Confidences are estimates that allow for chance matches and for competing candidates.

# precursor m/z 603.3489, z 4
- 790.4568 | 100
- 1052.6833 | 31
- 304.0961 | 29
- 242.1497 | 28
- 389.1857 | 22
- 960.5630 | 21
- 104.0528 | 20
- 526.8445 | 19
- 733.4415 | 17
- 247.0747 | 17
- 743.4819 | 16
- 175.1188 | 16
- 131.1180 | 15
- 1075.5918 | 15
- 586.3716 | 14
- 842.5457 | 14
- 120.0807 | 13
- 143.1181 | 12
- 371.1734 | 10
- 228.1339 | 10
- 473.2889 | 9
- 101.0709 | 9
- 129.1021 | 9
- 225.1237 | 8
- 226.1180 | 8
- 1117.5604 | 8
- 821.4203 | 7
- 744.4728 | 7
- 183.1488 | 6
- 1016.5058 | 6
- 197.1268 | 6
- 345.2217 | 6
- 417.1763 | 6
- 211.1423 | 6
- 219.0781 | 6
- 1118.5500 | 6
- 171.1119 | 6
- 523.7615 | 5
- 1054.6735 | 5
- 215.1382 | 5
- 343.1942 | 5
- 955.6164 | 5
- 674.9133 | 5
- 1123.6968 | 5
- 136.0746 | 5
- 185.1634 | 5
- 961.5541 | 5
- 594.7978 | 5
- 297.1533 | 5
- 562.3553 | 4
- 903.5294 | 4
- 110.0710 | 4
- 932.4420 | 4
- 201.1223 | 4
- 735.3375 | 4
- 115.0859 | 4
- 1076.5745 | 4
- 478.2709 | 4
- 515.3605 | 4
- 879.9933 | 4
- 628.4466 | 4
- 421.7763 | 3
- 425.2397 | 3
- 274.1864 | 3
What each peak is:
mz,ion
175.1188,y1
515.3605,y4
628.4466,y5
743.4819,y6
842.5457,y7
421.7763,y7^2
955.6164,y8
1052.6833,y9
526.8445,y9^2
562.3553,y10^2
674.9133,y12^2
879.9933,y16^2
242.1497,b2
343.1942,b3
225.1237,b2-NH3
297.1533,internal-APQ
425.2397,internal-PLVD
101.0709,imm(Q)
110.0710,imm(H)
Peptide call: IQTPVIHSDAPQAPLVDLVLKR, probability 0.99
PTMs: none | Elemental formula: C109H184N30O31 | Share of listed intensity explained: 28% | Backbone bonds with an ion: 12 of 21 | Order not fixed by the main ion series: I1-Q2, P4-I6, H7-A10, P11-Q12, V19-K21
Another precursor seems to contribute: MDGIGFLQAVR, charge 2, m/z 603.82; its peaks: b2 247.0747, y2 274.1864, b3 304.0961, y3 345.2217, b4 417.1763, y7 790.4568, y9 960.5630, y10 1075.5918

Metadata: Proteins were proteolysed with trypsin. Acquired on Orbitrap Exploris 480 with HCD.